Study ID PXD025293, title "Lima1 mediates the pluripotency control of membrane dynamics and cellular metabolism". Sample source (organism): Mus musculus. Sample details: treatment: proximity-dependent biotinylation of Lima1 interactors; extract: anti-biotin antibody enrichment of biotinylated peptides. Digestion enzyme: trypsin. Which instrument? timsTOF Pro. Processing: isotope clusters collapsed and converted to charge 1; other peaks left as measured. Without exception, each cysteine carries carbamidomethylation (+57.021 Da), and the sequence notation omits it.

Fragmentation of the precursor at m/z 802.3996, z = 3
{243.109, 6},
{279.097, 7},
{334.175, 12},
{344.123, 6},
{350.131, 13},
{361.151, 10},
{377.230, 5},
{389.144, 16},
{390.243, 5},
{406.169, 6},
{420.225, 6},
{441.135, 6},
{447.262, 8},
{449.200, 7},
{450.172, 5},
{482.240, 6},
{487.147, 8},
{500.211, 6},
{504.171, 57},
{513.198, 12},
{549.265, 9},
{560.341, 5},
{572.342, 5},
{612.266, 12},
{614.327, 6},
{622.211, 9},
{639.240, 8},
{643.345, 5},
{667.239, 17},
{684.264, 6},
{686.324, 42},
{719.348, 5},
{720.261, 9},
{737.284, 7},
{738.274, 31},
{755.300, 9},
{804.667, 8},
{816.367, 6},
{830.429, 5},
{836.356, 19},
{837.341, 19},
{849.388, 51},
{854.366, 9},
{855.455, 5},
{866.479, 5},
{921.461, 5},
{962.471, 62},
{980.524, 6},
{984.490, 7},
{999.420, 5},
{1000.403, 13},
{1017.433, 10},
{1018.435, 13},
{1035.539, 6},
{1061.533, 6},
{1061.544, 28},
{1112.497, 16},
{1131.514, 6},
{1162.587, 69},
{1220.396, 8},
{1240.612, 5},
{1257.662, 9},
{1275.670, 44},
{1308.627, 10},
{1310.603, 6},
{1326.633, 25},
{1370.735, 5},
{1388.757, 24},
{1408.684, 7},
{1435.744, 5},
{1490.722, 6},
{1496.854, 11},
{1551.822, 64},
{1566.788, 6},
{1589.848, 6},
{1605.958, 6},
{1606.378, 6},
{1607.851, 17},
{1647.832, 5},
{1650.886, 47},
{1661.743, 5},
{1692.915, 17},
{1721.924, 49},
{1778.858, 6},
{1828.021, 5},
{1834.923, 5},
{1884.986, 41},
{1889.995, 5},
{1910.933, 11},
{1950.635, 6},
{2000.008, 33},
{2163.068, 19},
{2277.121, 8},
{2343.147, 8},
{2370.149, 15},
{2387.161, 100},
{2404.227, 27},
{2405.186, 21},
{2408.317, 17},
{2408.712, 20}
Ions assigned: 420.225 y3 | 549.265 y4 | 686.324 y5 | 849.388 y6 | 962.471 y7 | 1061.544 y8 | 1162.587 y9 | 1275.670 y10 | 1388.757 y11 | 1551.822 y12 | 1650.886 y13 | 1721.924 y14 | 1884.986 y15 | 2000.008 y16 | 2163.068 y17 | 2277.121 y18 | 243.109 b2 | 406.169 b3 | 684.264 b5 | 755.300 b6 | 854.366 b7 | 1017.433 b8 | 1257.662 y10-18 | 1370.735 y11-18 | 389.144 b3-17 | 504.171 b4-17 | 667.239 b5-17 | 737.284 b6-18 | 738.274 b6-17 | 836.356 b7-18 | 837.341 b7-17 | 999.420 b8-18 | 1000.403 b8-17 | 1112.497 b9-18 | 1326.633 b11-18 | 2405.186 precursor | 279.097 internal YD | 334.175 internal YAV | 350.131 internal DYA | 447.262 internal AVYL | 449.200 internal DYAV | 513.198 internal YDYA
Likeliest peptide: QNYDYAVYLLTVLYHESWK (99%)
Mods: none
Formula: C115H161N25O32
Calculated mass: 2404.1739 Da
Explained intensity: 63%
Protein: Small ribosomal subunit protein mS35 (Mrps35, Q8BJZ4)
Position in protein: 214-232
Protein's organism: Mus musculus